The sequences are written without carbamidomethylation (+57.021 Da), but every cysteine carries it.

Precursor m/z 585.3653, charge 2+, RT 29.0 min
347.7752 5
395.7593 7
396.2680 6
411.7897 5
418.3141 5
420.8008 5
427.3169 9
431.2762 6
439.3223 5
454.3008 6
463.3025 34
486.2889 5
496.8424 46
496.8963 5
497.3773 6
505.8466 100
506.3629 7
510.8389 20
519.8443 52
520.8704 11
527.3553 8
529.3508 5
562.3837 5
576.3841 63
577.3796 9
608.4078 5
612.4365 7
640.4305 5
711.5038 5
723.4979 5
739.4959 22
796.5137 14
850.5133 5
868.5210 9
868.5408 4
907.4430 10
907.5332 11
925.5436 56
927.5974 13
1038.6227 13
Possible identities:
1. ELKRIVEGIL (confidence 99%)
Mods: none | Elemental formula: C53H96N14O15 | Cleavages seen: 5 of 9 | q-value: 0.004 | Protein match: Elongin-B (ELOB, Q15370) | Location: 26-35 | Species: Homo sapiens | Order not fixed by the main ion series: E1-L2, K3-V6
Peak identities: b(6) = 739.4959; b(7)-H2O = 850.5133; b(7) = 868.5210; b(8)-H2O = 907.5332; b(8) = 925.5436; y(8) = 927.5974; b(9) = 1038.6227

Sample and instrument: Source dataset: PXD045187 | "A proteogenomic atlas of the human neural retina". The sample is from Homo sapiens. Proteogenomic atlas of the healthy human neural retina, combining long-read RNA sequencing, whole-genome sequencing and shotgun proteomics to find novel transcript and protein isoforms. Neural retina from three donors without visual impairment was digested with several proteases to maximise coverage and searched against a custom database of predicted novel open reading frames. Conditions of this sample: material: neural retina; clinical group: healthy (no visual impairment). Proteolysis was carried out with chymotrypsin. Spectra were acquired on timsTOF Pro 2.